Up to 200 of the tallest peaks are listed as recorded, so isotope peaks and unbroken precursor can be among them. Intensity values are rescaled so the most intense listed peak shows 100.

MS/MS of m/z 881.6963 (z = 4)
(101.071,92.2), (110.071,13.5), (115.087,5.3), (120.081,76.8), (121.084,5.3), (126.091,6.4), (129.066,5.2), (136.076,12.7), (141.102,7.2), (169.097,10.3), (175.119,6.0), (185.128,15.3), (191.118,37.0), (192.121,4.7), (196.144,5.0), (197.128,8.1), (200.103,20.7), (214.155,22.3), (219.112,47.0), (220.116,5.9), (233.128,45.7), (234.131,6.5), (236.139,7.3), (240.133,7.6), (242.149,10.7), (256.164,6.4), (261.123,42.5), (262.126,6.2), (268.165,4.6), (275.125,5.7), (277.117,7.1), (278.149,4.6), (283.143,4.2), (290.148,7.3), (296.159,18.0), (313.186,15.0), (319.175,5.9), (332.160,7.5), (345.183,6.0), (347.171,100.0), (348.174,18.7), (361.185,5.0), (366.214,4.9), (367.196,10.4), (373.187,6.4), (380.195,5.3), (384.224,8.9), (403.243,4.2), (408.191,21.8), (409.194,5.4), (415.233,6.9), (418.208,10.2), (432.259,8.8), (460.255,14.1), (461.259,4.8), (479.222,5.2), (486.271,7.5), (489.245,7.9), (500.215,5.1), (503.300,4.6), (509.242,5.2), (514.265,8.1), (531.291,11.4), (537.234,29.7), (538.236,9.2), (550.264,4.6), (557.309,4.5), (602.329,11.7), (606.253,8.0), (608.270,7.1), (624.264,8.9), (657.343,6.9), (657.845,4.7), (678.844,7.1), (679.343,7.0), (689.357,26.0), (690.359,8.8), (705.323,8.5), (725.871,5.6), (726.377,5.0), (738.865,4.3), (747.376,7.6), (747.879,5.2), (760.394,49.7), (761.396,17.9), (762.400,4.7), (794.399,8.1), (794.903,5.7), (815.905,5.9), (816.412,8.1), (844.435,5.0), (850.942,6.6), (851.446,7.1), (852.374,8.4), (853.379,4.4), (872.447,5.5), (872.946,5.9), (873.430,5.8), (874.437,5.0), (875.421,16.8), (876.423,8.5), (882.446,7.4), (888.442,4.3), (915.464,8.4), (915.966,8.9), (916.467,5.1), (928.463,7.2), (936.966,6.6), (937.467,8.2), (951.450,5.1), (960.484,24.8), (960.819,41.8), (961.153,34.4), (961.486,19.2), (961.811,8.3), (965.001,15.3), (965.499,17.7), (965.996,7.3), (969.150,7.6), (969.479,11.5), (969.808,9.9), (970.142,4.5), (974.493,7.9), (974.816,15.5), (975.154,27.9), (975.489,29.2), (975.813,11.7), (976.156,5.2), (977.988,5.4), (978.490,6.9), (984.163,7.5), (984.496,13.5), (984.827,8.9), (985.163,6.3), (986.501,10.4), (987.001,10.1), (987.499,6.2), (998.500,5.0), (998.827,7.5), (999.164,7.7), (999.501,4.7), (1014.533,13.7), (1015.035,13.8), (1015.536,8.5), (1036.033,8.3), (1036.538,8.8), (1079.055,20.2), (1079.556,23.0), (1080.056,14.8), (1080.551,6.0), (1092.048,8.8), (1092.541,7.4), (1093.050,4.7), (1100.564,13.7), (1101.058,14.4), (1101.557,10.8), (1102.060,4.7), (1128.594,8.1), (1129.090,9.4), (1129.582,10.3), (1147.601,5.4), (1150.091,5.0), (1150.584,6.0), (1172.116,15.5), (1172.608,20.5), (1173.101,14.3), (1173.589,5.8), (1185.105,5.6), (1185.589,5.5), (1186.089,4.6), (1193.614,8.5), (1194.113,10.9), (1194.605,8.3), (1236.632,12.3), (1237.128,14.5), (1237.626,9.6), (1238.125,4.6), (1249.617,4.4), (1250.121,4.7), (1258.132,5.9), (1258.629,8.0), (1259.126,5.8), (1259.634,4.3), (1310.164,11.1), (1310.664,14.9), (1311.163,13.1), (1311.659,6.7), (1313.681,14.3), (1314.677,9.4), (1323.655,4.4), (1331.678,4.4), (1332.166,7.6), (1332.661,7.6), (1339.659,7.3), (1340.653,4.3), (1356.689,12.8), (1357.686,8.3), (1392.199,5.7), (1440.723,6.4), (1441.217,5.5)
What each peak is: nothing assigned
Best hit: unassigned
Precursor neutral mass: 3522.756 Da

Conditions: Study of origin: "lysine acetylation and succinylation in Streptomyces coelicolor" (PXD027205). Origin (species): Streptomyces coelicolor. The study maps lysine acetylation and succinylation in Streptomyces coelicolor and tests how deleting the sirtuin-type deacylases CobB1 and CobB2 changes them. Wild type was profiled for the acetylome, and wild type, ∆SccobB1 and ∆SccobB2 were quantified in three biological replicates after antibody enrichment of acetylated or succinylated peptides. Experimental condition: strain: M145; material: mycelium cells; medium: TSB with 50 mM glucose; time: log phase, 2 days. Enzyme: trypsin. Peptides were fragmented with HCD and the spectra were recorded on Q Exactive HF-X.